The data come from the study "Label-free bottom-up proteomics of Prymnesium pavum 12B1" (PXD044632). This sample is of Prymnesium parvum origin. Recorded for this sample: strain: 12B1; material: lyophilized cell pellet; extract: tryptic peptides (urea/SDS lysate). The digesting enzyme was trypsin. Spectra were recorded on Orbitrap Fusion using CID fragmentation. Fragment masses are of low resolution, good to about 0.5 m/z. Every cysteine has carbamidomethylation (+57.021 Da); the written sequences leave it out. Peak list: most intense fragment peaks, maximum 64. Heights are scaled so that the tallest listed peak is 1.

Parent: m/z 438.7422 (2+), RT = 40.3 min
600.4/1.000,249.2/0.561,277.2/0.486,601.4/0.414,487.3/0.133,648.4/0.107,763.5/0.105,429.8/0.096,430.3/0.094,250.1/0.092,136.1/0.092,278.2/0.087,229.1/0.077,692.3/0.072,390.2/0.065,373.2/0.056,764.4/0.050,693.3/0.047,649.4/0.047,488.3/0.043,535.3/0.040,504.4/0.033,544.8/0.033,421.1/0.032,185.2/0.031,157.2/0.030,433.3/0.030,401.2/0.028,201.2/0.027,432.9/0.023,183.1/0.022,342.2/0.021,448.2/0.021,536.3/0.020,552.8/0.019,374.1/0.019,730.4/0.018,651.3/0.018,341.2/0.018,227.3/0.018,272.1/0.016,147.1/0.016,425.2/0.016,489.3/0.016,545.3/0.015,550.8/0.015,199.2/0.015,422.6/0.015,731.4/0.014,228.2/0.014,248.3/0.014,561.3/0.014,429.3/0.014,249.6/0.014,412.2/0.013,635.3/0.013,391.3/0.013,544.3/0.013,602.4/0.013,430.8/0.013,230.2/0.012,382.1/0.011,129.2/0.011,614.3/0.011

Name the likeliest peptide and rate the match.
1) LYINPEK | 0.99

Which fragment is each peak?
Imm-Y (136.1), a2 (249.2), b2 (277.2), y3 (373.2), y3 M+1 (374.1), b3 (390.2), b3 M+1 (391.3), prec-H2O 2+ (429.8), y4 (487.3), y4 M+1 (488.3), b4 (504.4), y5 (600.4), y6 (763.5), y6 M+1 (764.4)

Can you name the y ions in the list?
y3, y4, y5 and y6.

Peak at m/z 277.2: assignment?
m/z 277.2 is labelled b2, which refers to the first 2 residues (LY), charge 1+.

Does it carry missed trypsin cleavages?
None were missed.

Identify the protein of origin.
H/ACA ribonucleoprotein complex subunit (AB1Y20_006279, A0AB34J3J2), residues 134 to 140.